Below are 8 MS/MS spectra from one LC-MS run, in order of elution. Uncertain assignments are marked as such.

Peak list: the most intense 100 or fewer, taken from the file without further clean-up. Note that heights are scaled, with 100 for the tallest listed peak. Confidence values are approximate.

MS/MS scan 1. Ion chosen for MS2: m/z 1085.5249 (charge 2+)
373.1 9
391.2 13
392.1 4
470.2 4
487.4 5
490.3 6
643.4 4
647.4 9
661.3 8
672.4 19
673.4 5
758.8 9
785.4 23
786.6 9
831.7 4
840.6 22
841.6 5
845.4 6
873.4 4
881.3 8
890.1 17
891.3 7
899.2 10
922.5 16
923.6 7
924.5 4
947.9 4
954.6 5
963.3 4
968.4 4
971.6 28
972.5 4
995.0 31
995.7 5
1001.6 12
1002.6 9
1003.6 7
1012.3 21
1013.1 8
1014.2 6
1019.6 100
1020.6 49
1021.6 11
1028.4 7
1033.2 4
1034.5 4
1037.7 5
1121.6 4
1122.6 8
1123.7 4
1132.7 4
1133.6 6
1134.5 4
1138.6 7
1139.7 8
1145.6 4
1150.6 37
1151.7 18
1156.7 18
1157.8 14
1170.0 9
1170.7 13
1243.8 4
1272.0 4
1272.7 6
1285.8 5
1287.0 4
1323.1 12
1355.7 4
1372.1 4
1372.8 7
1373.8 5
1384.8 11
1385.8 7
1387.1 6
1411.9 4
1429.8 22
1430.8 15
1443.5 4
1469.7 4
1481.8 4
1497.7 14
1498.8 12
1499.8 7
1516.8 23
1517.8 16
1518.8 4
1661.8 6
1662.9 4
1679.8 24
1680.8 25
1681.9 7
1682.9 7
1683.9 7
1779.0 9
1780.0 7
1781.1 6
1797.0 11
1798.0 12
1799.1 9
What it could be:
* NLYVYSGSEHPHLGQNPEK isolated at M+1 | 99%
Mods: none | Chemical formula: C96H141N27O31 | Calculated mass: 2168.0287 Da | Measured neutral mass: 2169.035 Da (M+1 peak)
Interpreted peaks:
  1019.6 y9
  1020.6 y9 iso1
  1150.6 b10
  971.6 y17^2
  1680.8 y15 iso1
  1679.8 y15
  785.4 y7
  1516.8 y14
  840.6 y15^2
  1429.8 y13
  1012.3 b18^2
  672.4 y6
  1156.7 y10
  1151.7 b10 iso1
  890.1 y16^2 or b16-H2O^2
  1517.8 y14 iso1
  922.5 y8
  1430.8 y13 iso1
  1497.7 b13
  1157.8 y10 iso1
  391.2 b3
  1001.6 y9-H2O
  1384.8 b12
  899.2 b16^2
  1779.0 y16 or b16-H2O
  786.6 y7 iso1
  373.1 y3 or b3-H2O
  758.8 y14^2
  1122.6 a10
  1139.7 y10-NH3
  1138.6 y10-H2O
  1372.8 y12
  1682.9 b15
  1385.8 b12 iso1
  1683.9 b15 iso1
  923.6 y8 iso1
  490.3 b4
  1133.6 b10-NH3
  1661.8 y15-H2O
  487.4 y4
  1373.8 y12 iso1
  1285.8 y11
  673.4 y6 iso1
  1132.7 b10-H2O
  1662.9 y15-H2O iso1
  1355.7 y12-NH3
  470.2 y4-NH3
  1287.0 y11 iso1
  1469.7 a13
  392.1 b3 iso1
  643.4 y11^2
  1134.5 b10-NH3 iso1

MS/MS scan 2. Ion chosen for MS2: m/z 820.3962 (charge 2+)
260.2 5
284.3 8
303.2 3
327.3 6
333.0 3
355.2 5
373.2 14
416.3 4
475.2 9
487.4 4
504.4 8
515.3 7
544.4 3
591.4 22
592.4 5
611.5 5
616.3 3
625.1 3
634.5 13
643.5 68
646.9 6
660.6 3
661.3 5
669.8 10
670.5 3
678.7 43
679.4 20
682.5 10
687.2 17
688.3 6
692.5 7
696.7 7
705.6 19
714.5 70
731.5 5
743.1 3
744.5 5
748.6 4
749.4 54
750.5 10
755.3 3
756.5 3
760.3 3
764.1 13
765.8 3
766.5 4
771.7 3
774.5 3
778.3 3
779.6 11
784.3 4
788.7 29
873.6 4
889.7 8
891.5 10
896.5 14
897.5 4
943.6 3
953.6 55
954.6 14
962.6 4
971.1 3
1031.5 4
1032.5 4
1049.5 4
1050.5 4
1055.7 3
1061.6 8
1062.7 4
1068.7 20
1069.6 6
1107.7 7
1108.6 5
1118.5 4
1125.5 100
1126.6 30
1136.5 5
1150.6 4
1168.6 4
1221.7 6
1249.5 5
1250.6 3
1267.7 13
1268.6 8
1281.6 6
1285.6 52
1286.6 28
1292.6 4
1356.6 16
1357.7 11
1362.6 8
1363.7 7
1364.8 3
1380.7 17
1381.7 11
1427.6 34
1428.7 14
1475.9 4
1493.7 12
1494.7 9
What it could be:
* IVAAC[Carbamidomethyl]GN[Deamidated]GM[Oxidation]GTSMIIK | 99%
Mods: carbamidomethylation on C5, deamidation on N7 and oxidation on M9 | Chemical formula: C67H118N18O23S3 | Calculated mass: 1638.7779 Da | Precursor mass error: -0.1 ppm | Measured neutral mass: 1638.778 Da
Interpreted peaks:
  1125.5 y11
  714.5 y14^2
  643.5 y12^2
  953.6 y9
  749.4 y7
  1285.6 y12
  678.7 y13^2
  1427.6 y14
  1126.6 y11 iso1
  1286.6 y12 iso1
  591.4 y5
  1068.7 y10
  705.6 y14-H2O^2
  1380.7 b14
  687.2 b7
  1356.6 y13
  373.2 y3
  896.5 y8
  1428.7 y14 iso1
  954.6 y9 iso1
  764.1 y15^2
  634.5 y12-H2O^2
  1493.7 b15
  1381.7 b14 iso1
  1357.7 y13 iso1
  750.5 y7 iso1
  891.5 b9
  669.8 y13-H2O^2
  1494.7 b15 iso1
  504.4 y4
  284.3 b3
  1362.6 b14-H2O
  1107.7 y11-H2O
  692.5 y6
  515.3 b5
  1069.6 y10 iso1
  688.3 b7 iso1
  327.3 a4
  1249.5 b13-H2O
  592.4 y5 iso1
  744.5 b8
  260.2 y2
  731.5 y7-H2O
  1136.5 b12
  1049.5 b11
  1031.5 b11-H2O
  897.5 y8 iso1
  1118.5 b12-H2O
  544.4 a6

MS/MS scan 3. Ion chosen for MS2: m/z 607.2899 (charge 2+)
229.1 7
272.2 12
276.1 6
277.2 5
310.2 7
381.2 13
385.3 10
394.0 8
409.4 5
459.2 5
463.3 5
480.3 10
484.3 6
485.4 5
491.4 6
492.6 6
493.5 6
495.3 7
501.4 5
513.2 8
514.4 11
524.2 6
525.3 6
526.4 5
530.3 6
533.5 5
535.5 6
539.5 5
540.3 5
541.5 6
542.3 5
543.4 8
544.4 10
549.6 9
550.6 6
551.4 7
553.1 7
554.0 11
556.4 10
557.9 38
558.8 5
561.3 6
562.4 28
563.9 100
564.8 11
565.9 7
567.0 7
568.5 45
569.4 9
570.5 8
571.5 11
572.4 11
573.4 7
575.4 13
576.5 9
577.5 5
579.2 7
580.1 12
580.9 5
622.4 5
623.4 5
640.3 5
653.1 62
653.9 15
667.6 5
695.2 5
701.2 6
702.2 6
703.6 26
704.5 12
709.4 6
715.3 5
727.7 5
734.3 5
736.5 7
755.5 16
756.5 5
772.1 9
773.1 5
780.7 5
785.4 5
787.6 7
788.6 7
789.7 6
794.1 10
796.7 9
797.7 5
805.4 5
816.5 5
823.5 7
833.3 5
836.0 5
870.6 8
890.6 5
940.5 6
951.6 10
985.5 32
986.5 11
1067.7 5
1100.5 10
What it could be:
* LDN[Deamidated]DFQVAYK | 90%
Mods: deamidation on N3 | Chemical formula: C55H80N12O19 | Calculated mass: 1212.5663 Da | Precursor mass error: -0.8 ppm | Measured neutral mass: 1212.565 Da
Interpreted peaks:
  985.5 y8
  755.5 y6
  381.2 y3
  986.5 y8 iso1
  480.3 y4
  1100.5 y9
  870.6 y7
  229.1 b2
  310.2 y2
  734.3 b6
  833.3 b7
  459.2 b4
  756.5 y6 iso1

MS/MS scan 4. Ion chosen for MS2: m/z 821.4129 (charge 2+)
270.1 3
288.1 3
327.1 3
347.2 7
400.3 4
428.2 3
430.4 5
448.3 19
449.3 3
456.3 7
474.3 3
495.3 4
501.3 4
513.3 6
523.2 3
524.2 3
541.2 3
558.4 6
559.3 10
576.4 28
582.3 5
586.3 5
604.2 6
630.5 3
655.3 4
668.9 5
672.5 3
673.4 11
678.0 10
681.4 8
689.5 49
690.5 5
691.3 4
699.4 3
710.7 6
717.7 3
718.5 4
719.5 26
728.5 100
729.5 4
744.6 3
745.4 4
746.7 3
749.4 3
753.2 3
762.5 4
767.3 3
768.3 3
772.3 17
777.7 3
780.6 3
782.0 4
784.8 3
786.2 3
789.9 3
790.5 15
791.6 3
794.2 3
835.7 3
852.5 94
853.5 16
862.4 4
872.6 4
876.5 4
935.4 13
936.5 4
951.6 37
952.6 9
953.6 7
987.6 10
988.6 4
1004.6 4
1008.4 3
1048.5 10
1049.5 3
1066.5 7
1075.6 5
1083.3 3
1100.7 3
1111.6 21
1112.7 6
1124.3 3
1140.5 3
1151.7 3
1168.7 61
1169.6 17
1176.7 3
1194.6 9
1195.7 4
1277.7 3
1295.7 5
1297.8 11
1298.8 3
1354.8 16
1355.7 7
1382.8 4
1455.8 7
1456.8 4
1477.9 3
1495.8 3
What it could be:
* SVTGEGC[Carbamidomethyl]VYLQTSLK | 99%
Mods: carbamidomethylation on C7 | Chemical formula: C70H116N18O25S | Calculated mass: 1640.8080 Da | Precursor mass error: +2.0 ppm | Measured neutral mass: 1640.811 Da
Interpreted peaks:
  728.5 y13^2
  852.5 y7
  1168.7 y10
  689.5 y6
  951.6 y8
  576.4 y5
  719.5 y13-H2O^2
  1111.6 y9
  448.3 y4
  772.3 b8-H2O
  1169.6 y10 iso1
  1354.8 y12
  853.5 y7 iso1
  790.5 b8
  935.4 b9-H2O
  673.4 b7-H2O
  1297.8 y11
  1048.5 b10-H2O
  559.3 y5-NH3
  678.0 y12^2
  1194.6 b11
  952.6 y8 iso1
  1066.5 b10
  347.2 y3
  456.3 b5-H2O
  1355.7 y12 iso1
  1455.8 y13
  513.3 b6-H2O
  1112.7 y9 iso1
  558.4 y5-H2O
  430.4 y4-H2O
  1295.7 b12
  690.5 y6 iso1
  1195.7 b11 iso1
  1382.8 b13
  1456.8 y13 iso1
  936.5 b9-H2O iso1
  1151.7 y10-NH3
  288.1 b3
  672.5 y6-NH3
  327.1 b4-H2O
  791.6 b8 iso1
  1495.8 b14
  449.3 y4 iso1
  1298.8 y11 iso1
  270.1 b3-H2O
  1049.5 b10-H2O iso1
  474.3 b5

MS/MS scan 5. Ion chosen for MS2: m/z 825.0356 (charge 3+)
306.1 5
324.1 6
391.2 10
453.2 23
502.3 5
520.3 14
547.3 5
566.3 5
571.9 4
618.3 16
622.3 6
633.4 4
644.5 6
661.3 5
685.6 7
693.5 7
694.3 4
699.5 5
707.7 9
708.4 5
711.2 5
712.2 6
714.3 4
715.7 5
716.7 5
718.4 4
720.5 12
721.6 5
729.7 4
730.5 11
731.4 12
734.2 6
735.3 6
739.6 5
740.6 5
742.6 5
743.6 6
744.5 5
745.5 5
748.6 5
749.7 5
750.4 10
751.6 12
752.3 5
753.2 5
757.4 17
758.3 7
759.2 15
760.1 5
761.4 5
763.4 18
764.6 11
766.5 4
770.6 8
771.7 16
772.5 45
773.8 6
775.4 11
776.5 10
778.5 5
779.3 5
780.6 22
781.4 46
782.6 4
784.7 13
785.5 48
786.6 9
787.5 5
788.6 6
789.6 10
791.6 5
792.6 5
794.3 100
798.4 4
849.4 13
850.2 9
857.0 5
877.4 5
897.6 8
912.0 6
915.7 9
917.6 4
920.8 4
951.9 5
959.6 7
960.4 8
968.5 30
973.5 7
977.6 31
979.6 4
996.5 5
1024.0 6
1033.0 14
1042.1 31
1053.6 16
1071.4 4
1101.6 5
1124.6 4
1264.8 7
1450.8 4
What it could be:
* TNN[Deamidated]GQQMGQTGSSQGFESLEPFK | 65%
* TN[Deamidated]NGQQMGQTGSSQGFESLEPFK | 15%
The peaks do not settle the modification site.
Measured neutral mass: 2472.085 Da
Interpreted peaks (first sequence):
  1042.1 b20^2
  977.6 b19^2
  968.5 b19-H2O^2
  757.4 b7-H2O or y14^2
  1053.6 y9
  1033.0 b20-H2O^2
  520.3 y4
  849.4 y7
  720.5 y6
  730.5 b15-H2O^2
  775.4 b7
  391.2 y3
  915.7 y17^2
  960.4 b9
  502.3 y4-H2O
  877.4 b17^2
  721.6 y6 iso1
  996.5 y8
  633.4 y5

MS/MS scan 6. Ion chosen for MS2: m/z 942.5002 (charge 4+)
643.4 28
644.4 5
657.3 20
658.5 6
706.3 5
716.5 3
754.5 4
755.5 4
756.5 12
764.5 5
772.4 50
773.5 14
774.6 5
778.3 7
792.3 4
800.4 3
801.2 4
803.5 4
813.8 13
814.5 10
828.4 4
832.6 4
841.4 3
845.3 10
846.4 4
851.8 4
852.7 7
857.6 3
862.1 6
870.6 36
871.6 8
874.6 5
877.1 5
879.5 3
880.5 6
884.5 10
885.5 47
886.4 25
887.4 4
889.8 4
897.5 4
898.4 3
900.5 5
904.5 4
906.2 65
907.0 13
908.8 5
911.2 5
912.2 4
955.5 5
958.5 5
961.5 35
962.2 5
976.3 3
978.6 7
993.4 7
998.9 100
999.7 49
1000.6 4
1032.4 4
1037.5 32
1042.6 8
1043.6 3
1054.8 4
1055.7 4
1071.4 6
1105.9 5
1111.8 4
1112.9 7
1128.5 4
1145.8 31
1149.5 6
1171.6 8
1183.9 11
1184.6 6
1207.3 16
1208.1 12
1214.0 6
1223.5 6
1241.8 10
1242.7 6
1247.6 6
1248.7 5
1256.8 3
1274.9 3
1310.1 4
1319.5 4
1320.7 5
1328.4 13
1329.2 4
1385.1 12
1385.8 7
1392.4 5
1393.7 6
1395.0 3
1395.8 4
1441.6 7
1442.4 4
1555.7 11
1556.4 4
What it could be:
* VHQILDNKPGYVYVLAPN[Deamidated]STSENDIILDPQVDAK | 50%
* VHQILDNKPGYVYVLAPNSTSENDIILDPQVDAK isolated at M+1 | 25%
* VHQILDNKPGYVYVLAPNSTSEN[Deamidated]DIILDPQVDAK | 10%
A deamidated peptide is hard to tell from a heavier isotope of the unmodified one.
Measured neutral mass: 3765.972 Da
Interpreted peaks (first sequence):
  906.2 b16^2
  772.4 y7
  885.5 y8
  870.6 b15^2
  961.5 b26^3
  1037.5 b28^3
  1145.8 b31^3
  886.4 y8 iso1
  657.3 y6
  773.5 y7 iso1
  813.8 b14^2
  1385.1 b25^2
  1183.9 b32^3
  1555.7 b28^2
  658.5 y6 iso1
  706.3 b6

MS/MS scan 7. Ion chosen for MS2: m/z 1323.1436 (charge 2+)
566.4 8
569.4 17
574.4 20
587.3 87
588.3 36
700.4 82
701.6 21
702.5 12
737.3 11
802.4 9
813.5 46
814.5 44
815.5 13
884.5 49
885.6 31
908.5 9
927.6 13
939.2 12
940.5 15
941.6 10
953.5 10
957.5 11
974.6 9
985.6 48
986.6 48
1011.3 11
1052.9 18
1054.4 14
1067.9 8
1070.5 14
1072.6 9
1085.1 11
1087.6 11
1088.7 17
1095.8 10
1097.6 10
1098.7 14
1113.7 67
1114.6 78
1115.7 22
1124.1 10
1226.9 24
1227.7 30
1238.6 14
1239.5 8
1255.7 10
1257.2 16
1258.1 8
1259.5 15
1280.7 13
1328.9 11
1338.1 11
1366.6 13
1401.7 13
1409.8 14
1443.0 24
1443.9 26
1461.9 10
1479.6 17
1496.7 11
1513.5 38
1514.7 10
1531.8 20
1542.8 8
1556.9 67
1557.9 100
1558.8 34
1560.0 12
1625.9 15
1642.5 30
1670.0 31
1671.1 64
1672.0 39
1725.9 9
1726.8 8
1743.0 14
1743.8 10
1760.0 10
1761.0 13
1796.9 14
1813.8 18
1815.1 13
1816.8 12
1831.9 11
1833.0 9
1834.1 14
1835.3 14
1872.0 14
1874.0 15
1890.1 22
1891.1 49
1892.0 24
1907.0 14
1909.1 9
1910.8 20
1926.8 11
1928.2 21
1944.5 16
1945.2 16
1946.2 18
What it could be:
* SGNSFNFGYLN[Deamidated]DTIQTAIIGSGNPR isolated at M+1 | 60%
* SGN[Deamidated]SFNFGYLNDTIQTAIIGSGNPR isolated at M+1 | 15%
* SGNSFN[Deamidated]FGYLNDTIQTAIIGSGNPR isolated at M+1 | 15%
Measured neutral mass: 2644.273 Da (M+1 peak)
Interpreted peaks (first sequence):
  1557.9 y15
  587.3 y6
  700.4 y7
  1113.7 y11
  1671.1 y16
  1891.1 y18
  884.5 y9
  985.6 y10
  813.5 y8
  1672.0 y16 iso1
  588.3 y6 iso1
  1558.8 y15 iso1
  885.6 y9 iso1
  1443.9 y14 iso1
  1226.9 y12
  1443.0 y14
  1892.0 y18 iso1
  701.6 y7 iso1
  1531.8 b14
  569.4 y6-H2O
  1874.0 y18-NH3
  1834.1 y17
  1070.5 b10-NH3
  1401.7 b13-NH3
  1761.0 b16
  1087.6 b10
  957.5 b9-NH3
  1831.9 b17
  737.3 b7-NH3
  974.6 b9
  1833.0 b17 iso1

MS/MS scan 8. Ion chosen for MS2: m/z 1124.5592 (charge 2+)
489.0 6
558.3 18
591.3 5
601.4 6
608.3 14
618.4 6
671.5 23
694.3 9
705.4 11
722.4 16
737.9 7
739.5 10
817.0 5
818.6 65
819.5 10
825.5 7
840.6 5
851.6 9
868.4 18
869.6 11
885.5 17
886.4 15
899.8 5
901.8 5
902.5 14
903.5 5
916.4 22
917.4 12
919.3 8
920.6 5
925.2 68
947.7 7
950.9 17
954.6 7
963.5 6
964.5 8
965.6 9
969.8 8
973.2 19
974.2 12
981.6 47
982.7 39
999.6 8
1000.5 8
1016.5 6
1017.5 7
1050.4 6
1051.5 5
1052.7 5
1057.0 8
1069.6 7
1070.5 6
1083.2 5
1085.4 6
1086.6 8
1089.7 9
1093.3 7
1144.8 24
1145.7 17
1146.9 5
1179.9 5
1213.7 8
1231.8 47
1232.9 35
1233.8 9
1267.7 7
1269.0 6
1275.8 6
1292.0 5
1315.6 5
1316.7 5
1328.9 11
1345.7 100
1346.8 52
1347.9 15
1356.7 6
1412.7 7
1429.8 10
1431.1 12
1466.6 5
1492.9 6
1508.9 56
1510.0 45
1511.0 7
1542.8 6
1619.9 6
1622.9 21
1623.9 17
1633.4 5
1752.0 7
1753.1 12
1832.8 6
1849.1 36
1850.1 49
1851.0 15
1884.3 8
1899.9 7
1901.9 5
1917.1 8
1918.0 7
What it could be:
* GINNPENYNSYYFLNLLAK isolated at M+1 | 40%
* GINNPENYN[Deamidated]SYYFLNLLAK | 20%
* GINN[Deamidated]PENYNSYYFLNLLAK | 15%
* GINNPEN[Deamidated]YNSYYFLNLLAK | 15%
A deamidated peptide is hard to tell from a heavier isotope of the unmodified one.
Measured neutral mass: 2247.104 Da (M+1 peak)
Interpreted peaks (first sequence):
  1345.7 y11
  925.2 y15^2
  818.6 y7
  1508.9 y12
  1346.8 y11 iso1
  1850.1 y15 iso1
  981.6 y8
  1231.8 y10
  1510.0 y12 iso1
  1849.1 y15
  1232.9 y10 iso1
  1144.8 y9
  671.5 y6
  1622.9 y13
  973.2 y16-H2O^2
  558.3 y5
  1145.7 y9 iso1
  885.5 b8-NH3
  1623.9 y13 iso1
  722.4 b7-NH3
  608.3 b6-NH3
  902.5 b8
  1429.8 b12
  819.5 y7 iso1
  739.5 b7
  1213.7 y10-H2O
  1917.1 b16
  999.6 b9-NH3
  1752.0 y14
  1899.9 b16-NH3
  1918.0 b16 iso1
  1412.7 b12-NH3
  1016.5 b9
  903.5 b8 iso1

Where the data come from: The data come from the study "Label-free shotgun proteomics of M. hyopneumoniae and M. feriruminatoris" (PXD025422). Species listed for the study: Mesomycoplasma hyopneumoniae 232 and Mycoplasma feriruminatoris. Conditions of this sample: strain: 232; material: cells; medium: Hayflick medium without glucose with 0.5% sodium pyruvate; time: 48 h growth. Protein cleavage by trypsin. Fragment spectra were generated by CID and measured on LTQ Orbitrap Velos. Fragment tolerance: 0.5 m/z.